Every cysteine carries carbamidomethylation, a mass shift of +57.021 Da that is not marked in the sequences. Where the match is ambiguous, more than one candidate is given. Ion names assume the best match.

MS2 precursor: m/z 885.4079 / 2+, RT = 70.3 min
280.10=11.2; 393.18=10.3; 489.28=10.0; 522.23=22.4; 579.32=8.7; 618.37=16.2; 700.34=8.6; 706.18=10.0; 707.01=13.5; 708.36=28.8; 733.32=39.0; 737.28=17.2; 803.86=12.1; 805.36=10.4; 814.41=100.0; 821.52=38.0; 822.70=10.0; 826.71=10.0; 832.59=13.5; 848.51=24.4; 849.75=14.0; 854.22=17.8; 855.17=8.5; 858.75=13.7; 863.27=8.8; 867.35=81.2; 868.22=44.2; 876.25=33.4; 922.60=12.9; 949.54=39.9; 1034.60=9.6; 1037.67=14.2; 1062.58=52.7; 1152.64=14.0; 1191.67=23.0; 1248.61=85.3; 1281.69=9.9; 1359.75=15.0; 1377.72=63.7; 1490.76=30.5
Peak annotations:
489.28	y3+
618.37	y4+
733.32	y5+
848.51	y6+
949.54	y7+
1062.58	y8+
1191.67	y9+
1248.61	y10+
1377.72	y11+
1490.76	y12+
814.41	y13++
280.10	b3+
393.18	b4+
522.23	b5+
579.32	b6+
708.36	b7+
821.52	b8+
922.60	b9+
1037.67	b10+
1152.64	b11+
1281.69	b12+
1359.75	y11-H2O+
876.25	prec-H2O++
822.70	b8+ isotope
Peptide matches:
* AAHLEGELTDDEWQR: 0.99
Mods: none; Molecular formula: C75H112N22O28; Calculated monoisotopic mass: 1768.8016 Da; Mass error: -0.2 ppm; Protein's organism: Staphylococcus aureus; Neutral mass: 1768.801 Da; Order not shown by the fragments: W13-R15

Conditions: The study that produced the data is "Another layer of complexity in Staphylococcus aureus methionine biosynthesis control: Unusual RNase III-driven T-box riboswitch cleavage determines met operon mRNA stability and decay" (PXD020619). The sample derives from Staphylococcus aureus subsp. aureus str. Newman. Digestion protease: trypsin. MS2 fragmentation method: CID. Low-resolution MS/MS; allow 0.5 m/z on fragment masses.